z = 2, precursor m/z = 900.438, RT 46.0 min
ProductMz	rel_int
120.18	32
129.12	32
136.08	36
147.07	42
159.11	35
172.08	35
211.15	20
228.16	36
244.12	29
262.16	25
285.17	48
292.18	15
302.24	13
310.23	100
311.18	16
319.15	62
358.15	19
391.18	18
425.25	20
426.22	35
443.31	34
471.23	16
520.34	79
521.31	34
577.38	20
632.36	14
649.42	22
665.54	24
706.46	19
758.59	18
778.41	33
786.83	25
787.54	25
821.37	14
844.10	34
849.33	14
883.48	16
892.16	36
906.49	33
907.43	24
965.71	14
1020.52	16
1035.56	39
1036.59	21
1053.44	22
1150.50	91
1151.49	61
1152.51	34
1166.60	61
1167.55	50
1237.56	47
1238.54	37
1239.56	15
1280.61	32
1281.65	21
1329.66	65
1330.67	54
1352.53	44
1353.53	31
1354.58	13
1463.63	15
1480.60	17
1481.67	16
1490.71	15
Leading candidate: LNGWYMEKEEPIYK
ID confidence: 99%
Alternative assignments: n/a
Molecular formula: C84H122N18O24S; Theoretical neutral mass: 1798.8600 Da; Explained intensity: 53%; Cleavages seen: 12 of 13; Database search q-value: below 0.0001; Source protein: Proteasome adapter and scaffold protein ECM29 (ECPAS, Q5VYK3); Protein positions: 1443-1456; Protein's organism: Homo sapiens
Ions assigned:
m/z 129.12: y1-H2O
m/z 136.08: immonium Y
m/z 147.07: y1
m/z 159.11: immonium W
m/z 211.15: b2-NH3
m/z 228.16: b2
m/z 285.17: b3
m/z 292.18: y2-H2O
m/z 310.23: y2
m/z 471.23: b4
m/z 520.34: y4
m/z 521.31: y4 13C
m/z 632.36: y5-NH3
m/z 649.42: y5
m/z 665.54: y10++
m/z 758.59: y11++
m/z 778.41: y6
m/z 786.83: y12++
m/z 844.10: y13++
m/z 906.49: y7
m/z 907.43: y7 13C
m/z 1035.56: y8
m/z 1036.59: y8 13C
m/z 1166.60: y9
m/z 1167.55: y9 13C
m/z 1280.61: b10
m/z 1281.65: b10 13C
m/z 1329.66: y10
m/z 1330.67: y10 13C
m/z 1490.71: b12

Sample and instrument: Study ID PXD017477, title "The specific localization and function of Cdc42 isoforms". Source organism: Homo sapiens. GFP-Trap pull-down from transfected HEK cell lysates, on-bead trypsin/LysC digestion, C18 StageTip desalting; nanoLC C18 50 cm, 100 min gradient, Orbitrap Fusion with HCD and ion-trap MS/MS; Sequest HT/Proteome Discoverer search results (.msf). Sample conditions: strain: HEK; material: cell lysate; extract: GFP-Trap immunoprecipitation, on-bead trypsin/LysC digest; time: 2 days after transfection. Digestion: trypsin. The spectra come from Orbitrap Fusion, and fragmentation was by HCD. Expect fragment mass errors of up to 0.5 m/z.